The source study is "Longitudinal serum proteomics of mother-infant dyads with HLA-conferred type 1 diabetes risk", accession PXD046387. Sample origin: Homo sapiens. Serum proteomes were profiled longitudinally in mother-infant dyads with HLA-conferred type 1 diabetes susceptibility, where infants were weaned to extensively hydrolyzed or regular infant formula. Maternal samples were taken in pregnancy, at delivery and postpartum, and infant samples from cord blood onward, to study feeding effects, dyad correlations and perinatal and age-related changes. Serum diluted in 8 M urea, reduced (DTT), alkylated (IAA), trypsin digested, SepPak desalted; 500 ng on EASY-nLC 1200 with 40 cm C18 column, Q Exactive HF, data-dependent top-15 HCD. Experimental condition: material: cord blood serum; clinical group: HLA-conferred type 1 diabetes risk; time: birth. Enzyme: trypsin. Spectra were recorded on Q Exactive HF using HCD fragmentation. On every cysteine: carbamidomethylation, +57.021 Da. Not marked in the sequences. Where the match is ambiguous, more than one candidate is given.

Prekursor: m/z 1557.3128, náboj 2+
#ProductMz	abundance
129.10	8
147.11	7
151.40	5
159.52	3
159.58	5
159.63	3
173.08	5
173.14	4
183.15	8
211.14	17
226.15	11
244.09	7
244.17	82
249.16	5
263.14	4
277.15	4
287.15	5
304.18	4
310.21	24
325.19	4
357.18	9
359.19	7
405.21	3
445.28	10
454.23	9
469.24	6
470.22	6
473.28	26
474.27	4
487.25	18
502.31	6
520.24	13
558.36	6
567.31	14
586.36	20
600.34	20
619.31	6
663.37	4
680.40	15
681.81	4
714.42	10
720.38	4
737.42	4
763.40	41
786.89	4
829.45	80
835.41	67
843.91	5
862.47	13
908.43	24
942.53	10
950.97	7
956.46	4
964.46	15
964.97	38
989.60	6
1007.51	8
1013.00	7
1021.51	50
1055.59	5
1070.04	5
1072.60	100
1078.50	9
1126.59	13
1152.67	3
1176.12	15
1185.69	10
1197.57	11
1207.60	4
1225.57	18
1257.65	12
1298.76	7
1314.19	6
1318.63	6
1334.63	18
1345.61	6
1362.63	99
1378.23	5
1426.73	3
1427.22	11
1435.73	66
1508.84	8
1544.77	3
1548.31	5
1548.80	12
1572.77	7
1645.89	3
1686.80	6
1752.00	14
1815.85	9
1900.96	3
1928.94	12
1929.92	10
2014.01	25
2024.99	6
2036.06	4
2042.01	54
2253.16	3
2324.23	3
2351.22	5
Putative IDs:
* FRVVSMDENFHPLNELIPLVYIQDPK: 99%
Mods: none
Molecular formula: C144H221N35O40S
Theoretical neutral mass: 3112.6056 Da
Error: +1.8 ppm
Share of listed intensity explained: 84%
From protein: Alpha-2-macroglobulin (A2M, P01023)
Position in protein: 146-171
Organism: Homo sapiens
Precursor neutral mass: 3112.611 Da
Order taken from the database: F1-R2, S5-M6, P12-L13
Annotated peaks: 129.10 = y1-H2O; 147.11 = y1; 183.15 = internal PL-CO; 211.14 = internal PL; 226.15 = y2-H2O; 244.09 = internal EN; 244.17 = y2; 249.16 = internal YI-CO; 263.14 = internal VY; 277.15 = internal YI; 287.15 = b2-NH3; 304.18 = b2; 310.21 = internal PLV; 325.19 = internal PLN; 357.18 = internal LNE; 359.19 = y3; 405.21 = internal YIQ; 454.23 = internal PLNE; 469.24 = y4-H2O; 470.22 = y4-NH3; 473.28 = internal PLVY; 487.25 = y4; 502.31 = b4; 520.24 = internal YIQD; 567.31 = internal PLNEL; 586.36 = internal PLVYI; 600.34 = y5; 680.40 = internal PLNELI; 714.42 = internal PLVYIQ; 720.38 = b6; 763.40 = y6; 786.89 = b13++; 835.41 = b7; 843.91 = b14++; 862.47 = y7; 908.43 = b15++; 956.46 = b16-NH3++; 964.46 = b8; 964.97 = b16++; 1013.00 = b17-NH3++; 1021.51 = b17++; 1070.04 = b18++; 1072.60 = y9; 1078.50 = b9; 1126.59 = b19++; 1176.12 = b20++; 1185.69 = y10; 1197.57 = a10; 1225.57 = b10; 1257.65 = b21++; 1298.76 = y11; 1314.19 = b22++; 1334.63 = a11; 1345.61 = b11-NH3; 1362.63 = b11; 1378.23 = b23++; 1426.73 = b24-H2O++; 1427.22 = b24-NH3++; 1435.73 = b24++; 1544.77 = a13; 1548.31 = parent-H2O++; 1548.80 = parent-NH3++; 1572.77 = b13; 1686.80 = b14; 1752.00 = y15; 1815.85 = b15; 1928.94 = b16; 2014.01 = a17; 2024.99 = b17-NH3; 2042.01 = b17; 2351.22 = b20